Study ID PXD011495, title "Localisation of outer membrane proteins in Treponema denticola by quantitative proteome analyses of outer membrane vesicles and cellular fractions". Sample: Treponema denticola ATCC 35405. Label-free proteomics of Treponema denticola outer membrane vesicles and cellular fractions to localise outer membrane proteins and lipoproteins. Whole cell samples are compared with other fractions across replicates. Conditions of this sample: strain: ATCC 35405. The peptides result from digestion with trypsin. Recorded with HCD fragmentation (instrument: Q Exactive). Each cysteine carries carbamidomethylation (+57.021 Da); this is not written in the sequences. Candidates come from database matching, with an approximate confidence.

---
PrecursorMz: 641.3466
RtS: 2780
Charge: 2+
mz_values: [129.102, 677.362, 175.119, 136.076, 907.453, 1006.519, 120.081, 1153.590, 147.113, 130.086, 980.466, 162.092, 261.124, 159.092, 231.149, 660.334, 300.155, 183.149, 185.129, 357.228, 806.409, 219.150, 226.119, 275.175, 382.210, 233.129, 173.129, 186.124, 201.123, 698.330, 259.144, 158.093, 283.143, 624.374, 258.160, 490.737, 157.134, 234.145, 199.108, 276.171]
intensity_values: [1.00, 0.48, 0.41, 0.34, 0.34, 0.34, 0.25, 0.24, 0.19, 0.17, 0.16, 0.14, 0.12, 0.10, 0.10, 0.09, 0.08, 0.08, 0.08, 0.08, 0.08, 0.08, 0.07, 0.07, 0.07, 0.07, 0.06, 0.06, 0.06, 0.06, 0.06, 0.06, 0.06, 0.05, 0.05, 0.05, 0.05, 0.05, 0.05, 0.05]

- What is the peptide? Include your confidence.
  1) KFVTEPYIER (0.99)

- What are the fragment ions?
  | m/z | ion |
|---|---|
| 677.36 | y5 |
| 175.12 | y1 |
| 136.08 | imm(Y) |
| 907.45 | y7 |
| 1006.52 | y8 |
| 120.08 | imm(F) |
| 1153.59 | y9 |
| 261.12 | int(PY) |
| 660.33 | y5-NH3 |
| 357.23 | b3-H2O |
| 806.41 | y6 |
| 233.13 | int(PY-CO) |
| 173.13 | int(VT-CO) |
| 201.12 | int(VT) |
| 259.14 | b2-NH3 |
| 158.09 | y1-NH3 |
| 258.16 | b2-H2O |
| 276.17 | b2 |

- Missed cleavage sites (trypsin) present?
  The number of missed sites is 1: after K1.